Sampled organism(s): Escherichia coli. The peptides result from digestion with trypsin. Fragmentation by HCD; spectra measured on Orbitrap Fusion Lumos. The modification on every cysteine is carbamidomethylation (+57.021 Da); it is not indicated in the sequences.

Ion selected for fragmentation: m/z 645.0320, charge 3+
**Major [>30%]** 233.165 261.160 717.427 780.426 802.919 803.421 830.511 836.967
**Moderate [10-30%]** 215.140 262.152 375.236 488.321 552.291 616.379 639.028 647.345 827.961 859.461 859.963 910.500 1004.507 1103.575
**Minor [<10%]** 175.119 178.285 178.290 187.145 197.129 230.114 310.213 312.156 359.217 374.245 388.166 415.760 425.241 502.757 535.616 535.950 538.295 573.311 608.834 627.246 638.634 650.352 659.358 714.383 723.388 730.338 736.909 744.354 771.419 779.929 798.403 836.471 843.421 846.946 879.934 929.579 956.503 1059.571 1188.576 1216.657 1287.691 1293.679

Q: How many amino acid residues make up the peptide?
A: The peptide is 17 residues long.

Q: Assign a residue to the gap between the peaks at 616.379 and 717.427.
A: With a residue mass of 101.048, threonine (T) matches the gap of 101.048.

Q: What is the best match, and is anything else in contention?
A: LFLSGKDDQVLTQLISR (confident)

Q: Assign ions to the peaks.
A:
m/z 836.967: y(15)^2+
m/z 717.427: y(6)
m/z 830.511: y(7)
m/z 233.165: a(2)
m/z 780.426: y(14)^2+
m/z 261.160: b(2)
m/z 639.028: parent-H2O^3+
m/z 1103.575: b(10)
m/z 1004.507: b(9)
m/z 616.379: y(5)
m/z 488.321: y(4)
m/z 375.236: y(3)
m/z 552.291: b(10)^2+
m/z 910.500: y(16)^2+
m/z 215.140: internal-LT
m/z 262.152: y(2)
m/z 827.961: b(15)-NH3^2+
m/z 608.834: b(11)^2+
m/z 736.909: y(13)^2+
m/z 197.129: internal-LT-H2O
m/z 415.760: y(7)^2+
m/z 929.579: y(8)
m/z 723.388: b(13)^2+
m/z 187.145: internal-LT-CO
m/z 659.358: b(12)^2+
m/z 779.929: b(14)^2+
m/z 502.757: b(9)^2+
m/z 359.217: y(6)^2+
m/z 650.352: b(12)-H2O^2+
m/z 1216.657: b(11)
m/z 771.419: b(14)-NH3^2+
m/z 1287.691: y(11)
m/z 175.119: y(1)
m/z 836.471: b(15)^2+
m/z 374.245: b(3)
m/z 714.383: b(13)-H2O^2+
m/z 230.114: internal-TQ

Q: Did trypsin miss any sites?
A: The chain stayed uncut after K6, which makes 1.